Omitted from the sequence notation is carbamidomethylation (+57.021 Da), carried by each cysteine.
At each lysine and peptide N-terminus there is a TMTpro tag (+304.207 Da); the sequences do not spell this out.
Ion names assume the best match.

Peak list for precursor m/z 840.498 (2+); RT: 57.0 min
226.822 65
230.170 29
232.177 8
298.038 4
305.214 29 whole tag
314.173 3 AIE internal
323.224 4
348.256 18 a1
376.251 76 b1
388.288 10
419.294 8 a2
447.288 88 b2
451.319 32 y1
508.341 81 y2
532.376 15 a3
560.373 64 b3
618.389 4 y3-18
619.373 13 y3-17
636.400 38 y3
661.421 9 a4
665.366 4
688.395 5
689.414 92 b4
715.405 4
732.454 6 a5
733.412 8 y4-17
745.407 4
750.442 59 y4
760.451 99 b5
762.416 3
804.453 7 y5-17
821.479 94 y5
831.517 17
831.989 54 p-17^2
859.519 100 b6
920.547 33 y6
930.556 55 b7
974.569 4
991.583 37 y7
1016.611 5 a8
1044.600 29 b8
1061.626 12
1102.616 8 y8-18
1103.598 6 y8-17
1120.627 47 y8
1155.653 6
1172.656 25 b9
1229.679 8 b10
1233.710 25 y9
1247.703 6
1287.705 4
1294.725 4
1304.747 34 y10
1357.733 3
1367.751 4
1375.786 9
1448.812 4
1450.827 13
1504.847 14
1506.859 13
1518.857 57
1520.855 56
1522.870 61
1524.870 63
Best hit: AAIEAVANQGK, probability 99%
Modifications: only the fixed ones | Share of listed intensity explained: 73% | Bonds covered: 10 of 10 | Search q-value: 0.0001 | Protein match: 2,3-bisphosphoglycerate-dependent phosphoglycerate mutase (gpmA, Q6MJP3) | Taxon: Bdellovibrio bacteriovorus | Observed mass: 1678.981 Da | Order not fixed by the main ion series: none

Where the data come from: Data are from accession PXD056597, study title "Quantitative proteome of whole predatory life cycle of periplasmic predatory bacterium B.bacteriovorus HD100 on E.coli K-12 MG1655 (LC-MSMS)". Origin (species): Bdellovibrio bacteriovorus HD100. The sample: strain: HD100 and K-12 MG1655; material: cell pellet; genotype: wild type; medium: Ca/HEPES buffer. Proteins were digested with trypsin. The instrument was Orbitrap Fusion Lumos.